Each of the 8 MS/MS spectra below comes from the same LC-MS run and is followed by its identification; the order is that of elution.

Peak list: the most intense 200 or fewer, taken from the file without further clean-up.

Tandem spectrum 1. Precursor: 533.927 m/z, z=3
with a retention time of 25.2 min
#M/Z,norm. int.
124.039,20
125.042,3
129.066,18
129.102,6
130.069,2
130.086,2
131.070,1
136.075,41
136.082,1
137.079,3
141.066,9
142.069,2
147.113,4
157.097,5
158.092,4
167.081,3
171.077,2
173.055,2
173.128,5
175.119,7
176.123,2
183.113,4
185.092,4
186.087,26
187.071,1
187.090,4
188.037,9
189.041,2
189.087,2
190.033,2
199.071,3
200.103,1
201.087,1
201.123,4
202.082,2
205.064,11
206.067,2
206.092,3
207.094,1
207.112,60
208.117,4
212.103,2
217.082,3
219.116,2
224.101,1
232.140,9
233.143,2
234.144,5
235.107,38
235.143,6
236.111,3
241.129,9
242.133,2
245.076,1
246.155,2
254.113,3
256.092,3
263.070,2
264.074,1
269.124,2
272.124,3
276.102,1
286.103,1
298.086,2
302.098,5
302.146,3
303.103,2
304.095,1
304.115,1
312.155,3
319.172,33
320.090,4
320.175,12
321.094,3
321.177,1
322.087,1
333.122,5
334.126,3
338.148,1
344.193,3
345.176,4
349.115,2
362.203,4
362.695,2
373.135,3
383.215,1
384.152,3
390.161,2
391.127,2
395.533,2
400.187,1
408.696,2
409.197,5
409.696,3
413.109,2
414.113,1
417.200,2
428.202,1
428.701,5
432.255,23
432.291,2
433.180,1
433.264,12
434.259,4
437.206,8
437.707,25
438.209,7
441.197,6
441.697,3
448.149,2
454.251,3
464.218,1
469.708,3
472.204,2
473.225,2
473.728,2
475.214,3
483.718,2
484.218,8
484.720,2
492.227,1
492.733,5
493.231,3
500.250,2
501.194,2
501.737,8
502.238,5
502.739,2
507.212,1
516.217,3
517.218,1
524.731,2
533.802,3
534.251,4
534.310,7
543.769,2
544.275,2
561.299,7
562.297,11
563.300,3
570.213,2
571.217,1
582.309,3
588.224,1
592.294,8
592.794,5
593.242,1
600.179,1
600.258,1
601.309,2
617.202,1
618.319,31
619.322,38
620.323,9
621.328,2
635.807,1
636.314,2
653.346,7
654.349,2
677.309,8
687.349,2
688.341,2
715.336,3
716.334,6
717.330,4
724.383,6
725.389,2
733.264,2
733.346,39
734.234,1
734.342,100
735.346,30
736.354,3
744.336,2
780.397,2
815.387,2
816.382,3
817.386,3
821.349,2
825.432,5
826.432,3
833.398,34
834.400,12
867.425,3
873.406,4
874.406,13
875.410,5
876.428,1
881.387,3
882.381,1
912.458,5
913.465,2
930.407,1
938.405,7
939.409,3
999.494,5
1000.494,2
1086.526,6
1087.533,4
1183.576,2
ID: LSESPSSSTAAQAHAR
Certainty: strong
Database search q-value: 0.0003
Taxon: Marchantia polymorpha
Precursor neutral mass: 1598.759 Da
Fragment assignments:
175.119 y1
246.155 y2
383.215 y3
454.251 y4
582.309 y5
653.346 y6
724.383 y7
362.695 y7++
825.432 y8
912.458 y9
999.494 y10
500.250 y10++
1086.526 y11
543.769 y11++
1183.576 y12
592.294 y12++
635.807 y13++
201.123 b2
417.200 b4
158.092 y1-NH3
219.116 y4-NH3++
636.314 y6-NH3
183.113 b2-H2O
312.155 b3-H2O
173.128 a2
176.123 y1 isotope
544.275 y11++ isotope
592.794 y12++ isotope
654.349 y6 isotope
725.389 y7 isotope
826.432 y8 isotope
913.465 y9 isotope
1000.494 y10 isotope
1087.533 y11 isotope

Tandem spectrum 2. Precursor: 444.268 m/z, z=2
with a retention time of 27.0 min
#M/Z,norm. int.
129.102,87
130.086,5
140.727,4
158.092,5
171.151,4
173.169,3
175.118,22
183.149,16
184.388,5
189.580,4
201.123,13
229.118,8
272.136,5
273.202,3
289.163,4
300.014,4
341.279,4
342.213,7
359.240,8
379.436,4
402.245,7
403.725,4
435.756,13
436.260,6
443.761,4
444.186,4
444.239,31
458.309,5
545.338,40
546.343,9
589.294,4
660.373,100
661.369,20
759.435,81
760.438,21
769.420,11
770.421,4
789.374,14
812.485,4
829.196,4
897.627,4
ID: KVDSVLAR
Certainty: very strong
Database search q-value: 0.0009
Precursor neutral mass: 886.521 Da
Fragment assignments:
175.118 y1
359.240 y3
458.309 y4
545.338 y5
660.373 y6
759.435 y7
158.092 y1-NH3
342.213 y3-NH3
435.756 parent-NH3++
436.260 parent-NH3++ isotope
546.343 y5 isotope
760.438 y7 isotope

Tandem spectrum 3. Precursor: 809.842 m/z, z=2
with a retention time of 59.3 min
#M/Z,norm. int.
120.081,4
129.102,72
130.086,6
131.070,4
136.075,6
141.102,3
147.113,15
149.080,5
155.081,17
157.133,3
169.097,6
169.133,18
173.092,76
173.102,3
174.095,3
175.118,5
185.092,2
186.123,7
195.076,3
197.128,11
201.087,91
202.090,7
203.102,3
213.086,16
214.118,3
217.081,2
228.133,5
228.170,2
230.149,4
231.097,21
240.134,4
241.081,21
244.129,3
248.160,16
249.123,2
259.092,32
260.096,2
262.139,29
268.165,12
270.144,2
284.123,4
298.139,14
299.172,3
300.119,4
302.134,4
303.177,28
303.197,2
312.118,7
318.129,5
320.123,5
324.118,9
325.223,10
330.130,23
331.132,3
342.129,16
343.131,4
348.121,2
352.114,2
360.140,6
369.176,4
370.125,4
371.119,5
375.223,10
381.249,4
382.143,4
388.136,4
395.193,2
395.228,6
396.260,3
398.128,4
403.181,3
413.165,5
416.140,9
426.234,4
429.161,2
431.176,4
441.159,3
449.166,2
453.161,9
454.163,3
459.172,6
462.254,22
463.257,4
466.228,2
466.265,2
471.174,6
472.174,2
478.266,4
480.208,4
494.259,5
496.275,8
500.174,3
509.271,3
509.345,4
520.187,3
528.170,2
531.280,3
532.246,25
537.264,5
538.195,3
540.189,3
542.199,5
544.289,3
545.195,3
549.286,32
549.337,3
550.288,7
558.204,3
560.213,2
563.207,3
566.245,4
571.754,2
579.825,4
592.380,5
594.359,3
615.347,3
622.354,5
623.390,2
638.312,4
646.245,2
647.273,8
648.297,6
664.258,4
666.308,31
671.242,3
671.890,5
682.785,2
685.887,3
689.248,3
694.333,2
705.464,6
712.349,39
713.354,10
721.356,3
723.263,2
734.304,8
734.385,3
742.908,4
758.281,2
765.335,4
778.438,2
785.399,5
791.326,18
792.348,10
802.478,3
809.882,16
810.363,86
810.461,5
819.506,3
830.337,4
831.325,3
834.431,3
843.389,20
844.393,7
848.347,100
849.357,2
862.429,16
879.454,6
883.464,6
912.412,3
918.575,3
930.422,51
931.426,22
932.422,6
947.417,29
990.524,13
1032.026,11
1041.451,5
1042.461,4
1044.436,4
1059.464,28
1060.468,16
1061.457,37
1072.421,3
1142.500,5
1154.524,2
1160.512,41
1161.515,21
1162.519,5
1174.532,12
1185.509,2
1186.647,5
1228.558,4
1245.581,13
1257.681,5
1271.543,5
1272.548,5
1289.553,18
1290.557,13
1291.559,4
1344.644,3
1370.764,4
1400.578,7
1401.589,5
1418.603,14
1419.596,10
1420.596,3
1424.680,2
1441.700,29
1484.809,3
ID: AEEETESMYSSIDK
Certainty: very strong
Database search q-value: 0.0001
Taxon: Marchantia polymorpha
Precursor neutral mass: 1617.669 Da
Fragment assignments:
147.113 y1
262.139 y2
375.223 y3
462.254 y4
549.286 y5
712.349 y6
843.389 y7
930.422 y8
1059.464 y9
1160.512 y10
1289.553 y11
1418.603 y12
201.087 b2
330.130 b3
459.172 b4
560.213 b5
129.102 y1-H2O
130.086 y1-NH3
244.129 y2-H2O
531.280 y5-H2O
694.333 y6-H2O
912.412 y8-H2O
1041.451 y9-H2O
1142.500 y10-H2O
571.754 y10-H2O++
1271.543 y11-H2O
1400.578 y12-H2O
312.118 b3-H2O
441.159 b4-H2O
758.281 b7-H2O
173.092 a2
302.134 a3
431.176 a4
300.119 int(TES-H2O)
318.129 int(TES)
342.129 int(EET-H2O)
348.121 int(ESM)
360.140 int(EET)
370.125 int(EEE-H2O)
382.143 int(SMY)
388.136 int(EEE)
403.181 int(SSID)
449.166 int(TESM)
136.075 imm Y
174.095 a2 isotope
202.090 b2 isotope
331.132 b3 isotope
343.131 int(EET-H2O) isotope
463.257 y4 isotope
550.288 y5 isotope
713.354 y6 isotope
844.393 y7 isotope
931.426 y8 isotope
932.422 y8 2nd isotope
1042.461 y9-H2O isotope
1060.468 y9 isotope
1161.515 y10 isotope
1162.519 y10 2nd isotope
1272.548 y11-H2O isotope
1290.557 y11 isotope
1291.559 y11 2nd isotope
1401.589 y12-H2O isotope
1419.596 y12 isotope
1420.596 y12 2nd isotope

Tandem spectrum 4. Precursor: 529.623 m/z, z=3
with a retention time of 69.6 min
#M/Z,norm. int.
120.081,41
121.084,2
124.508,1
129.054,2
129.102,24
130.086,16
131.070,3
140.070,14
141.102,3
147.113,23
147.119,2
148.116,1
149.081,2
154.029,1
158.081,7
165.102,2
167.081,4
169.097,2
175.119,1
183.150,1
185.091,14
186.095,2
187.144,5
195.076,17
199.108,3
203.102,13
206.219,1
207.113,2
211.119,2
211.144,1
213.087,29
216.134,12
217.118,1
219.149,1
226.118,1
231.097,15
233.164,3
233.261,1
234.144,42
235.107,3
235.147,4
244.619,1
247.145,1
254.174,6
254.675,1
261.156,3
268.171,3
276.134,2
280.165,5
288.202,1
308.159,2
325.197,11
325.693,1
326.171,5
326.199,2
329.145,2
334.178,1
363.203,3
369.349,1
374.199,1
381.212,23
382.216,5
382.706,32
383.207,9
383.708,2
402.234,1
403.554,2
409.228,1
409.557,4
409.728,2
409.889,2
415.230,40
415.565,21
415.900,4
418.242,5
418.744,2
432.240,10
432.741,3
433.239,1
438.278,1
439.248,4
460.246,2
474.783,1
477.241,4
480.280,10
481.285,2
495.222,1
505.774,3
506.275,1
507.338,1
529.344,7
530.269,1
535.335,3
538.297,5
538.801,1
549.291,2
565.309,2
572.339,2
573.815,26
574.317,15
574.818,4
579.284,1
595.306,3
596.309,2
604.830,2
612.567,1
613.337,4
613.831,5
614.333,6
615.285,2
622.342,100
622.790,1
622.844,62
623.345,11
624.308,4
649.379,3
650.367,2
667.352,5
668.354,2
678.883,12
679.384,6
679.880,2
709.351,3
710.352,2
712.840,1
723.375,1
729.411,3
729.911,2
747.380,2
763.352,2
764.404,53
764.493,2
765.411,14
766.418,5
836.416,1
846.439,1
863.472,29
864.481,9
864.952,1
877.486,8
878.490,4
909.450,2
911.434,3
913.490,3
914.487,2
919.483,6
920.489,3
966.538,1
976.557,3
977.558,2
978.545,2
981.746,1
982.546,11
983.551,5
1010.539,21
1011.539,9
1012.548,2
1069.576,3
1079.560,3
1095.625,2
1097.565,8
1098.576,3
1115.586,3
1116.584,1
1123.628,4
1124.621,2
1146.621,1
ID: ETLPARPLNDVFSK
Certainty: very strong
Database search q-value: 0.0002
Taxon: Marchantia polymorpha
Precursor neutral mass: 1585.847 Da
Fragment assignments:
147.113 y1
234.144 y2
381.212 y3
480.280 y4
595.306 y5
709.351 y6
919.483 y8
460.246 y8++
538.297 y9++
1146.621 y10
573.815 y10++
622.342 y11++
415.230 y11+++
678.883 y12++
729.411 y13++
231.097 b2
129.102 y1-H2O
130.086 y1-NH3
216.134 y2-H2O
217.118 y2-NH3
363.203 y3-H2O
613.337 y11-H2O++
613.831 y11-NH3++
213.087 b2-H2O
326.171 b3-H2O
650.367 b6-H2O
203.102 a2
141.102 int(PA-CO)
169.097 int(PA)
183.150 int(LP-CO)
207.113 int(FS-CO)
211.144 int(LP)
219.149 int(VF-CO)
235.107 int(FS)
247.145 int(VF)
325.197 int(PAR)
329.145 int(NDV)
334.178 int(VFS)
438.278 int(LPAR)
481.285 int(RPLN)
535.335 int(PARPL)
649.379 int(PARPLN)
120.081 imm F
121.084 imm F isotope
148.116 y1 isotope
235.147 y2 isotope
326.199 int(PAR) isotope
382.216 y3 isotope
415.565 y11+++ isotope
415.900 y11+++ 2nd isotope
538.801 y9++ isotope
574.317 y10++ isotope
574.818 y10++ 2nd isotope
596.309 y5 isotope
614.333 y11-NH3++ isotope
622.844 y11++ isotope
623.345 y11++ 2nd isotope
679.384 y12++ isotope
679.880 y12++ 2nd isotope
710.352 y6 isotope
729.911 y13++ isotope
920.489 y8 isotope

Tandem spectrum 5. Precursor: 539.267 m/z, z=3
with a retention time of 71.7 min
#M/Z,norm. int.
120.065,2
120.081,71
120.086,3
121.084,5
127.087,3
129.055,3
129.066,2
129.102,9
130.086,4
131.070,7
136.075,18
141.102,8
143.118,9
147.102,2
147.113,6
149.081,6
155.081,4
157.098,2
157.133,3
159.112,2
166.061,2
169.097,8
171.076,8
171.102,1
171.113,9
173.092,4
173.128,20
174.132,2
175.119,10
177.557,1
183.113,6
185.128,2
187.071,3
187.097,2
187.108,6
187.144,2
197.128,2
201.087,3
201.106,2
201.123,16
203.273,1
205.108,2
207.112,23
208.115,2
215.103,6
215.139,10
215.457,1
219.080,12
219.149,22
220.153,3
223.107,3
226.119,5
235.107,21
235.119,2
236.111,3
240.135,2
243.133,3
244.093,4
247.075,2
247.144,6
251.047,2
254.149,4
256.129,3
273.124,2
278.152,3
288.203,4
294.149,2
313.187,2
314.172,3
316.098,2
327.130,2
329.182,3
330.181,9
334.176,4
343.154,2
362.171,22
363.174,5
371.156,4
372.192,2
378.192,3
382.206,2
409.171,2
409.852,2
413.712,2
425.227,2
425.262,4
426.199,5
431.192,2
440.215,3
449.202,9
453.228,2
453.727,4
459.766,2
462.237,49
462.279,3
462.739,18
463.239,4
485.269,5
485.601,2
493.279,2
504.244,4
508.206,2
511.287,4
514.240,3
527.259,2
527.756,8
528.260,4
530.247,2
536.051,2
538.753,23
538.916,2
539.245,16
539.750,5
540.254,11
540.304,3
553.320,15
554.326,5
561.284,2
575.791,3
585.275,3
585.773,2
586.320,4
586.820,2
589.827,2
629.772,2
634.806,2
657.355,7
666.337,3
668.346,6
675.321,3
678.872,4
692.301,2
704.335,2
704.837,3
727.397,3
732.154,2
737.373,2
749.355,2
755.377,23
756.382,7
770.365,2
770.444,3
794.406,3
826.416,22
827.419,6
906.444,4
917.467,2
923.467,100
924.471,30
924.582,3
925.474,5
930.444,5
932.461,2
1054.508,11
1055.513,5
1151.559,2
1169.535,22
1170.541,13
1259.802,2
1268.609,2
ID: ISFVDMPASDQHLR
Certainty: very strong
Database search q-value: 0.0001
Precursor neutral mass: 1614.779 Da
Fragment assignments:
175.119 y1
288.203 y2
425.262 y3
553.320 y4
668.346 y5
755.377 y6
378.192 y6++
826.416 y7
413.712 y7++
923.467 y8
462.237 y8++
1054.508 y9
527.756 y9++
1169.535 y10
585.275 y10++
1268.609 y11
634.806 y11++
201.123 b2
737.373 y6-H2O
906.444 y8-NH3
453.228 y8-H2O++
453.727 y8-NH3++
183.113 b2-H2O
330.181 b3-H2O
675.321 b6-H2O
930.444 b9-H2O
173.128 a2
141.102 int(PA-CO)
169.097 int(PA)
187.108 int(VD-CO)
207.112 int(SF-CO)
215.103 int(VD)
219.080 int(DM-CO)
219.149 int(FV-CO)
235.107 int(SF)
244.093 int(DQ)
247.075 int(DM)
247.144 int(FV)
256.129 int(PAS)
334.176 int(SFV)
362.171 int(FVD)
371.156 int(PASD)
449.202 int(SFVD)
120.081 imm F
121.084 imm F isotope
174.132 a2 isotope
208.115 int(SF-CO) isotope
220.153 int(FV-CO) isotope
236.111 int(SF) isotope
363.174 int(FVD) isotope
462.739 y8++ isotope
463.239 y8++ 2nd isotope
528.260 y9++ isotope
554.326 y4 isotope
585.773 y10++ isotope
756.382 y6 isotope
827.419 y7 isotope
924.471 y8 isotope
925.474 y8 2nd isotope
1055.513 y9 isotope
1170.541 y10 isotope

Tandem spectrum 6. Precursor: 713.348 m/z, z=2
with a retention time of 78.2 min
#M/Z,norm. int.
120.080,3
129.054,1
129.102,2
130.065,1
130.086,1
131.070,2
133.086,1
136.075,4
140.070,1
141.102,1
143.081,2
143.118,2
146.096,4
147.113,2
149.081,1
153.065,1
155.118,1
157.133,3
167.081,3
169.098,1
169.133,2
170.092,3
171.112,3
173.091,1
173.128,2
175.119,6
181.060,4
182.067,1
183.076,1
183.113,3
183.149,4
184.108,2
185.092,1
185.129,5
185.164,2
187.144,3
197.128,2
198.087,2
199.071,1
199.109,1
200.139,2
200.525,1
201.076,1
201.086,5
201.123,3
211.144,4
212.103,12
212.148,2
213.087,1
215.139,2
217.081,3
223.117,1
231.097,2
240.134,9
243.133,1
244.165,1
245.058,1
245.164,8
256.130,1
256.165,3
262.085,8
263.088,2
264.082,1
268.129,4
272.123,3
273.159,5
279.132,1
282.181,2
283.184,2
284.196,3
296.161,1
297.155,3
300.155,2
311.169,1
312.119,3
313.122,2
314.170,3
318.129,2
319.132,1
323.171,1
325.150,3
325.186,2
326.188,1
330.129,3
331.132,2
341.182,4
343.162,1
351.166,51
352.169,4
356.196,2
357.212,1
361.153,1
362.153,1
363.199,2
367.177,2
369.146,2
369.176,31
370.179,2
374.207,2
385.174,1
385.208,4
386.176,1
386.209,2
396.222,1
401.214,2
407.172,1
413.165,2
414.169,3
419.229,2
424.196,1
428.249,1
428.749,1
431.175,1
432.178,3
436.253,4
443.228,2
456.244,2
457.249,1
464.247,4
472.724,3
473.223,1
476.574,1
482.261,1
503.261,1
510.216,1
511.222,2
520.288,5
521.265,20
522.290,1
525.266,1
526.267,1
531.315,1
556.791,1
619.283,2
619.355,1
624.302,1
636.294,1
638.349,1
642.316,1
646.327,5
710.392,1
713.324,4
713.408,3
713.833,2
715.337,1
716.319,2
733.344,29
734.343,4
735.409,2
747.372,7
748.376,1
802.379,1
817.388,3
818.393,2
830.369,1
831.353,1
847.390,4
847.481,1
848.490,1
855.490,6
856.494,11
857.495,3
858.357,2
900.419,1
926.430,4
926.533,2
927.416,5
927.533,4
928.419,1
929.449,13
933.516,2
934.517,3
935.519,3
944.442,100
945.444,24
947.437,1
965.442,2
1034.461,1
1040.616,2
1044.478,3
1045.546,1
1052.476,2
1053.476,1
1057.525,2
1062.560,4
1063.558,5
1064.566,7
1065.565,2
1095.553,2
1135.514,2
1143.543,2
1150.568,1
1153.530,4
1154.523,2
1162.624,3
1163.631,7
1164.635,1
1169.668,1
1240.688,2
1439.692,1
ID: (-17.03)-QGVTLPNPDGTSTR
Certainty: very strong
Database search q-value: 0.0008
Precursor neutral mass: 1424.681 Da
Fragment assignments:
175.119 y1
363.199 y3
464.247 y4
521.265 y5
636.294 y6
733.344 y7
367.177 y7++
847.390 y8
424.196 y8++
944.442 y9
472.724 y9++
1057.525 y10
268.129 b3
369.176 b4
482.261 b5
503.261 y5-H2O
715.337 y7-H2O
716.319 y7-NH3
830.369 y8-NH3
926.430 y9-H2O
927.416 y9-NH3
351.166 b4-H2O
240.134 a3
341.182 a4
173.128 int(VT-CO)
183.113 int(VT-H2O)
183.149 int(LP-CO)
184.108 int(PN-CO)
185.092 int(PD-CO)
187.144 int(TL-CO)
197.128 int(TL-H2O)
201.123 int(VT)
211.144 int(LP)
212.103 int(PN)
213.087 int(PD)
215.139 int(TL)
325.186 int(LPN)
326.188 int(LPN) isotope
352.169 b4-H2O isotope
370.179 b4 isotope
473.223 y9++ isotope
734.343 y7 isotope
928.419 y9-NH3 isotope
945.444 y9 isotope
Probable co-eluting peptide: NM(+15.99)VESLNVPTFR, charge 2, m/z 711.86; its peaks: b2 262.085, b3 361.153, y4 520.288, y5 619.355, y8 933.516, y9 1062.560

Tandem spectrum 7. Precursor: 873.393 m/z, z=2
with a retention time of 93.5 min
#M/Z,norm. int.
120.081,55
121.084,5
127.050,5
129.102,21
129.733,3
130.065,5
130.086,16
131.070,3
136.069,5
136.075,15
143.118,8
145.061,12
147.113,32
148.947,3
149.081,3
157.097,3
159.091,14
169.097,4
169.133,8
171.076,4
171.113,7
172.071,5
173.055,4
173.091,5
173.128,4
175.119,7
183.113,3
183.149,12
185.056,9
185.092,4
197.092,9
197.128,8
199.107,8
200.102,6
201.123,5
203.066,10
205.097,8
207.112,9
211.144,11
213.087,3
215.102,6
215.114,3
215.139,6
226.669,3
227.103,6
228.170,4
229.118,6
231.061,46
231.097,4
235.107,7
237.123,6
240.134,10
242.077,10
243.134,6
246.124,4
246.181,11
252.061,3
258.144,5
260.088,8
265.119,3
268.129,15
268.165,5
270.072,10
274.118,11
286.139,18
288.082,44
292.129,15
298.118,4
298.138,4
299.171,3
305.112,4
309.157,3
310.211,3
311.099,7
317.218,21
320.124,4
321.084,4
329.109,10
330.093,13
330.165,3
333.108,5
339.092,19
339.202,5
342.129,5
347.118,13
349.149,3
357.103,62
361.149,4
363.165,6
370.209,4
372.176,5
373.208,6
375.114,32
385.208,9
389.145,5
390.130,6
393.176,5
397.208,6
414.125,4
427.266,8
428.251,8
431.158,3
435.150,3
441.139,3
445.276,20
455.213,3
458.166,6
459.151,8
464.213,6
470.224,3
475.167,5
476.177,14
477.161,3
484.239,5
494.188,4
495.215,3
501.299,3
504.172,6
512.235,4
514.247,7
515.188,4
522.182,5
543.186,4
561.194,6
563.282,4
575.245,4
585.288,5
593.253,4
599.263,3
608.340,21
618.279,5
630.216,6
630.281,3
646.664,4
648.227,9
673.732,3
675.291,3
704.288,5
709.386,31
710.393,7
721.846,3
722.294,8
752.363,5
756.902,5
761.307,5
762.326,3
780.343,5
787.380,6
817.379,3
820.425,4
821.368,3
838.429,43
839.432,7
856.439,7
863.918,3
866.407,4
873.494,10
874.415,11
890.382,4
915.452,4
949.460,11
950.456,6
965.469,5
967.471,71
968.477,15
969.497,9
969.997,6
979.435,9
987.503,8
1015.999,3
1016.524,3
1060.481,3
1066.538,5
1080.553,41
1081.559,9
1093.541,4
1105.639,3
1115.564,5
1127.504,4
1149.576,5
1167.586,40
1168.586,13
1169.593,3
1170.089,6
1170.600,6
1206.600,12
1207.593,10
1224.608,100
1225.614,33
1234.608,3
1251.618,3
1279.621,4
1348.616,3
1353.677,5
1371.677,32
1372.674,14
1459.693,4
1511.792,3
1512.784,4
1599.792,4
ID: DDGSFGSLEETYQAVK
Certainty: very strong
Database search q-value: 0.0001
Taxon: Marchantia polymorpha
Precursor neutral mass: 1744.771 Da
Fragment assignments:
147.113 y1
246.181 y2
317.218 y3
445.276 y4
608.340 y5
709.386 y6
838.429 y7
967.471 y8
484.239 y8++
1080.553 y9
1167.586 y10
1224.608 y11
1371.677 y12
231.061 b2
288.082 b3
375.114 b4
522.182 b5
129.102 y1-H2O
130.086 y1-NH3
228.170 y2-H2O
427.266 y4-H2O
428.251 y4-NH3
820.425 y7-H2O
949.460 y8-H2O
1149.576 y10-H2O
1206.600 y11-H2O
1353.677 y12-H2O
270.072 b3-H2O
357.103 b4-H2O
504.172 b5-H2O
561.194 b6-H2O
648.227 b7-H2O
761.307 b8-H2O
203.066 a2
260.088 a3
347.118 a4
494.188 a5
127.050 int(GS-H2O)
143.118 int(AV-CO)
145.061 int(GS)
171.113 int(AV)
173.055 int(DG)
173.128 int(SL-CO)
183.113 int(SL-H2O)
200.102 int(QA)
201.123 int(SL)
205.097 int(FG)
207.112 int(SF-CO)
213.087 int(ET-H2O)
215.139 int(LE-CO)
231.097 int(ET)
235.107 int(SF)
237.123 int(TY-CO)
240.134 int(GSL-H2O)
243.134 int(LE)
258.144 int(GSL)
265.119 int(TY)
292.129 int(YQ)
299.171 int(QAV)
330.165 int(SLE)
349.149 int(GSFG)
363.165 int(YQA)
372.176 int(LEE)
393.176 int(TYQ)
464.213 int(TYQA)
120.081 imm F
136.075 imm Y
121.084 imm F isotope
710.393 y6 isotope
839.432 y7 isotope
950.456 y8-H2O isotope
968.477 y8 isotope
1081.559 y9 isotope
1168.586 y10 isotope
1169.593 y10 2nd isotope
1207.593 y11-H2O isotope
1225.614 y11 isotope
1372.674 y12 isotope

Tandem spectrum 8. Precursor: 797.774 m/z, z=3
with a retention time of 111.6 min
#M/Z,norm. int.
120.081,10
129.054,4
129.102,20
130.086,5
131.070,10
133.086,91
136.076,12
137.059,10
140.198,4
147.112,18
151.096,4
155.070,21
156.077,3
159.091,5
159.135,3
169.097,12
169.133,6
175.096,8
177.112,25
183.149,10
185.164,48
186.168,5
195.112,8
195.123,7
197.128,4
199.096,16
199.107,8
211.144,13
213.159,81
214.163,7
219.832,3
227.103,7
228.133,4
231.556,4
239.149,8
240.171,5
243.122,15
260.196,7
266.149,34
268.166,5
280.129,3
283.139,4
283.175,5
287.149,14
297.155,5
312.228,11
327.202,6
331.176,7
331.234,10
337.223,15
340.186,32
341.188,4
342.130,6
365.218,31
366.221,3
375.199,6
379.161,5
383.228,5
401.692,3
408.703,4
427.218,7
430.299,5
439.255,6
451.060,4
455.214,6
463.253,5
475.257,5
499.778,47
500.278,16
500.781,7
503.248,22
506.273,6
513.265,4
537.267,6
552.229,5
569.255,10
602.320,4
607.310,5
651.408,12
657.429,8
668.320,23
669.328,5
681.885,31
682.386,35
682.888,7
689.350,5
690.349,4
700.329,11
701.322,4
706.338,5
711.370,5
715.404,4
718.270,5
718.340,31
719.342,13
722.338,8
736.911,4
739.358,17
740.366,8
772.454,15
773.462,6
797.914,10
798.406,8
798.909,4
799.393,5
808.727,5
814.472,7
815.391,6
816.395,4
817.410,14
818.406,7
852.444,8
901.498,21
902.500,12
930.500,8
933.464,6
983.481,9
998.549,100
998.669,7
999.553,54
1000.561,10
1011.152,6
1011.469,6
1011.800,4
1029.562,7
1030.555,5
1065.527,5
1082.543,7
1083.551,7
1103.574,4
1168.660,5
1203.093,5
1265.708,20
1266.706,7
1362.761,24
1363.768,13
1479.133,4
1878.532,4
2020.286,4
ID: VIVPLEYSQPPAVPEDLNVAIK
Certainty: very strong
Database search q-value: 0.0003
Precursor neutral mass: 2390.300 Da
Fragment assignments:
147.112 y1
260.196 y2
331.234 y3
430.299 y4
657.429 y6
772.454 y7
998.549 y9
499.778 y9++
1168.660 y11
1265.708 y12
1362.761 y13
681.885 y13++
213.159 b2
312.228 b3
651.408 b6
814.472 b7
901.498 b8
1029.562 b9
129.102 y1-H2O
130.086 y1-NH3
736.911 y14-H2O++
185.164 a2
266.149 int(PPA)
268.166 int(PAV)
327.202 int(LNV)
340.186 int(PLE)
342.130 int(PED)
365.218 int(PPAV)
379.161 int(YSQ)
439.255 int(VPLE)
455.214 int(PEDL)
503.248 int(PLEY)
569.255 int(PEDLN)
668.320 int(PEDLNV)
718.340 int(PLEYSQ)
136.076 imm Y
186.168 a2 isotope
214.163 b2 isotope
341.188 int(PLE) isotope
366.221 int(PPAV) isotope
500.278 y9++ isotope
500.781 y9++ 2nd isotope
669.328 int(PEDLNV) isotope
682.386 y13++ isotope
682.888 y13++ 2nd isotope
719.342 int(PLEYSQ) isotope
773.462 y7 isotope
902.500 b8 isotope
999.553 y9 isotope
1000.561 y9 2nd isotope
1266.706 y12 isotope
1363.768 y13 isotope

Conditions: The material is from Marchantia polymorpha. The protein sample was treated with trypsin for digestion. The instrument was Orbitrap Exploris 480, and the fragmentation method was HCD.